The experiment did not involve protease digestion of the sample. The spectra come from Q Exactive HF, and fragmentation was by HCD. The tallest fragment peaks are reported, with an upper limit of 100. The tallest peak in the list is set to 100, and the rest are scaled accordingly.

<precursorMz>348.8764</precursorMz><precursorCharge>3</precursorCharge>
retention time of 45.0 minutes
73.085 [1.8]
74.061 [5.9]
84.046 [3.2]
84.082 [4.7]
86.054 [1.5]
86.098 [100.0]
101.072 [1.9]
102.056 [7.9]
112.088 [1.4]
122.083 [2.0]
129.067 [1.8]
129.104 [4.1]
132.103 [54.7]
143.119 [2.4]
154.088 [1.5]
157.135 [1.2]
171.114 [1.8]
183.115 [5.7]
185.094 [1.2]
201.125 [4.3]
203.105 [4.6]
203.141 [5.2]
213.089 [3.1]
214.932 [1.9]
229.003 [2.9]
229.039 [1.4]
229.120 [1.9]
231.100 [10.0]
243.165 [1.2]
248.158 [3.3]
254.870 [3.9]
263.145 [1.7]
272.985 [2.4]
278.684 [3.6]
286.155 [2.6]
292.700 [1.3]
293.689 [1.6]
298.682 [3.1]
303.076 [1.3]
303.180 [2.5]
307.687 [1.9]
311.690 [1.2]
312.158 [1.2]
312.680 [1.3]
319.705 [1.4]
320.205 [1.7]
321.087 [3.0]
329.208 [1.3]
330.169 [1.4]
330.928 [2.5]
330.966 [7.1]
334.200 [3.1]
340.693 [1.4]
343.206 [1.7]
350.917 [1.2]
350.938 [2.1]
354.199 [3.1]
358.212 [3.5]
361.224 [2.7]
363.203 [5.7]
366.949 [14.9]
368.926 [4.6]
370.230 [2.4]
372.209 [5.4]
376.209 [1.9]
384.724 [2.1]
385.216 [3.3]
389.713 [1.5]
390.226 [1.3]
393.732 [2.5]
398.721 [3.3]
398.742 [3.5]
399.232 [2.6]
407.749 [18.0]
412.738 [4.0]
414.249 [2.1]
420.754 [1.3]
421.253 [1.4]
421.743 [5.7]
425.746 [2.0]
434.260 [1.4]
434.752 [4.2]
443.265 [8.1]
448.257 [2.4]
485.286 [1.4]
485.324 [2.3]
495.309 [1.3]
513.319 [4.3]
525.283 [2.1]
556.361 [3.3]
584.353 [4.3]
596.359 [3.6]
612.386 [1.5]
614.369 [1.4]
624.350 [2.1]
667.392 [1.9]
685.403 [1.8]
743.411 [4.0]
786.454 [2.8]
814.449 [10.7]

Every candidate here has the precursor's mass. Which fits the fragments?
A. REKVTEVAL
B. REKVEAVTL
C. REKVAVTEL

Answer A: REKVTEVAL. Matched b and y ions stand at 10 for A, 4 for B and 5 for C.

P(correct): 0.99
Peak annotations:
* 74.061 = imm. T
* 84.046 = imm. E-H2O
* 84.082 = imm. K-NH3
* 86.098 = imm. L/I
* 102.056 = imm. E
* 112.088 = imm. R-NH3
* 132.103 = y1
* 143.119 = int(VA-CO)
* 171.114 = int(VA)
* 183.115 = int(VT-H2O)
* 201.125 = int(VT)
* 203.105 = int(TE-CO)
* 203.141 = y2
* 213.089 = int(TE-H2O)
* 229.120 = int(EV)
* 231.100 = int(TE)
* 248.158 = b4-H2O^2
* 286.155 = b2
* 298.682 = b5-H2O^2
* 307.687 = b5^2
* 312.158 = int(VTE-H2O)
* 330.169 = int(VTE)
* 363.203 = b6-H2O^2
* 372.209 = b6^2
* 412.738 = b7-H2O^2
* 414.249 = b3
* 421.743 = b7^2
* 448.257 = b8-H2O^2
* 485.324 = a4
* 495.309 = b4-H2O
* 513.319 = b4
* 596.359 = b5-H2O
* 614.369 = b5
* 743.411 = b6